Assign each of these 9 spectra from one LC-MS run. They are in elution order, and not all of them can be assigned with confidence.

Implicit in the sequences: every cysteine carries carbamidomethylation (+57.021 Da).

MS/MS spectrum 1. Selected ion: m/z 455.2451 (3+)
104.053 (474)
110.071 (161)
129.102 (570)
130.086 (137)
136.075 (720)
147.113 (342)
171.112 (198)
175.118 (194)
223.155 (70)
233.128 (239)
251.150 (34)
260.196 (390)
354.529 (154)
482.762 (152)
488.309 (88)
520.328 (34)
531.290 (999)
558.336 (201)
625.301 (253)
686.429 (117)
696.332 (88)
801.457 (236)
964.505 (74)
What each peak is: y9++ at 531.290, imm Y at 136.075, imm M at 104.053, y7 at 801.457, y5 at 558.336, b2 at 171.112, y1 at 175.118, y9+++ at 354.529, y8++ at 482.762, y6 at 686.429
Best candidate: IGMPYDKGQVVR at M+1
P(correct): 99%
Other contenders: nothing close

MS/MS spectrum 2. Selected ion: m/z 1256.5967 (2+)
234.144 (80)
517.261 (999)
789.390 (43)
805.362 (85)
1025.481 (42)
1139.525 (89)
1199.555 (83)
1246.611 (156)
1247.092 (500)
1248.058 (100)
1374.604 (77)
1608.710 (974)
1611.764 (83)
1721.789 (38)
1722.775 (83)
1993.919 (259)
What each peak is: y15 at 1608.710, precursor-NH3++ at 1247.092, precursor-H2O++ at 1246.611, y13 at 1374.604, b7 at 789.390, y10 at 1025.481, y16 at 1721.789
Best candidate: LCGLTMLLPHGYEGQGPEHSSAR at M+2
P(correct): 60%
Other contenders: other (confidence 40%)

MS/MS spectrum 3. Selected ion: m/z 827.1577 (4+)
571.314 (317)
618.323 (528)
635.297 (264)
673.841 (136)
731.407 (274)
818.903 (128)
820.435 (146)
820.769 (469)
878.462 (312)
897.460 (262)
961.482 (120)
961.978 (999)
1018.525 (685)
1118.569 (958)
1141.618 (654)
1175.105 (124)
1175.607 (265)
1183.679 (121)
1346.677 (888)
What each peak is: y17++ at 961.978, y9 at 1118.569, y11 at 1346.677, y18++ at 1018.525, b10++ at 635.297, y16++ at 897.460, y14++ at 820.435, y11++ at 673.841, b8-NH3 at 961.482
Best candidate: IAWKHDVQCMIEGPGHVPMQLIKENMDK at M+1
P(correct): 60%
Other contenders: other (confidence 40%)

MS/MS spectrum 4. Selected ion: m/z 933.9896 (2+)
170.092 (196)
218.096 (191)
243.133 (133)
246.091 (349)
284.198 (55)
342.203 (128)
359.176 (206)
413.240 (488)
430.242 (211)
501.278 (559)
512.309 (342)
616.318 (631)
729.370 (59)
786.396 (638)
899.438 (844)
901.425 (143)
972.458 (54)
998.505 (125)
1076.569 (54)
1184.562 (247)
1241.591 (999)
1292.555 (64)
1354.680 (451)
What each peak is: y12 at 1241.591, y8 at 899.438, y5 at 616.318, b4 at 413.240, y13 at 1354.680, b5 at 512.309, y11 at 1184.562, y4 at 430.242, int LE at 243.133, int VLE at 342.203, y9 at 998.505, b3 at 284.198
Best candidate: AVLEVLGGEVPADWPSAR at M+1
P(correct): 99%
Other contenders: nothing close

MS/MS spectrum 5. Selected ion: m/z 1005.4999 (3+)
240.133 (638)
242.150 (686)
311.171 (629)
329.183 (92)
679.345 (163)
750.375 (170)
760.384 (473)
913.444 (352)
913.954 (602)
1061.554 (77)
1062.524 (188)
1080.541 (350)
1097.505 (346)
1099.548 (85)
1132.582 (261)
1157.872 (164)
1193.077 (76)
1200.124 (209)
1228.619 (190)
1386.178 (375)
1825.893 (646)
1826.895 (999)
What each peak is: y17 isotope at 1826.895, b2 at 242.150, y17 at 1825.893, b3-H2O at 311.171, y17++ isotope at 913.954, y17++ at 913.444, y11 at 1132.582, b3 at 329.183, y10 at 1061.554
Best candidate: LQSLDASTGEALPYSFAQATEAEVDKAAK at M+3
P(correct): 55%
Other contenders: other (confidence 45%)

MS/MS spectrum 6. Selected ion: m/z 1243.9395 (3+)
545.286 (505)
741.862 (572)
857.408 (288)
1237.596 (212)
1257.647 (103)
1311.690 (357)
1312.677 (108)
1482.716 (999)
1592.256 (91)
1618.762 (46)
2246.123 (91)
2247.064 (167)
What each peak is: y14 at 1482.716, y14++ at 741.862, y5 at 545.286, precursor-NH3+++ at 1237.596, b28++ at 1592.256, b13 at 1618.762
Best candidate: LDVMQDEQGRFWLLEVNTAPGMTDHSLVPMAAR at M+2
P(correct): 55%
Other contenders: other (confidence 45%)

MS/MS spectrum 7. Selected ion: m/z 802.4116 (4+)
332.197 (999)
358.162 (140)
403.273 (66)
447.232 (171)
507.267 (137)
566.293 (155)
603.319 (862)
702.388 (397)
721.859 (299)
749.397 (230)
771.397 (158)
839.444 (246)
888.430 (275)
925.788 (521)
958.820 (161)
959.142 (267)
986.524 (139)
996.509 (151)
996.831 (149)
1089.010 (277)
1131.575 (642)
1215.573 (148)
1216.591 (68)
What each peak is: b3 at 332.197, y6 at 603.319, y24+++ at 925.788, y7 at 702.388, y13++ at 721.859, y19++ at 1089.010, y8 at 839.444, y4 at 447.232, y25+++ at 958.820, y14++ at 771.397, y26+++ at 996.509, y11 at 1215.573, int LDE at 358.162, y9 at 986.524
Best candidate: FALVLDELKTEEFEVNLNDFHVGVGQSR at M+1
P(correct): 90%
Other contenders: nothing close

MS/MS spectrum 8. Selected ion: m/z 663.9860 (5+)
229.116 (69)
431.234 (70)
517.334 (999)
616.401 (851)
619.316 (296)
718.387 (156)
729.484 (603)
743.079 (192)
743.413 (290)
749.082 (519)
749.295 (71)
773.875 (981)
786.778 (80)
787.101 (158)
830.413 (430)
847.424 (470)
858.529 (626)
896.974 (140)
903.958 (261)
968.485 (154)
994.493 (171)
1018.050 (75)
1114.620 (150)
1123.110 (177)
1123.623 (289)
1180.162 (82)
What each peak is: y5 at 517.334, y6 at 616.401, y8 at 858.529, y7 at 729.484, b21+++ at 749.082, b21++ at 1123.110, b22+++ at 786.778, int ID at 229.116
Best candidate: LPLVTVSTDRIDFKHPIPAGSIVELVGTVIK at M+1
P(correct): 60%
Other contenders: other (confidence 40%)

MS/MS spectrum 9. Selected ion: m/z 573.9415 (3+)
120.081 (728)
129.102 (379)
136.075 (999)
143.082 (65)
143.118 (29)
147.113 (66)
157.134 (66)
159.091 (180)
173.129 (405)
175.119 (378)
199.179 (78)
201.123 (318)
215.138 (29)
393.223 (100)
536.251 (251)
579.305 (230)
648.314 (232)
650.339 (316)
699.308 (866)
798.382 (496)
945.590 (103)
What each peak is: imm Y at 136.075, y5 at 699.308, imm F at 120.081, y6 at 798.382, y1 at 175.119, y4 at 536.251, b7 at 648.314, b2 at 143.082
Best candidate: AAFGGLMAAMVYETMR at M+1
P(correct): 90%
Other contenders: nothing close

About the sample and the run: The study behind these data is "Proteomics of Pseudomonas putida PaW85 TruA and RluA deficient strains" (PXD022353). The sample is from Pseudomonas putida KT2440. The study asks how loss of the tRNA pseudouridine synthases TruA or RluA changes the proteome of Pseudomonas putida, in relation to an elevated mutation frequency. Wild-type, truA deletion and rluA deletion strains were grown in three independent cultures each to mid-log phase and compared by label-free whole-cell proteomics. Recorded for this sample: strain: PaW85 (KT2440 isogenic); material: whole cells; genotype: truA deletion; medium: M9 glucose + casamino acids; time: mid-log phase. Proteins were digested with trypsin. Mass spectrometer: LTQ Orbitrap XL.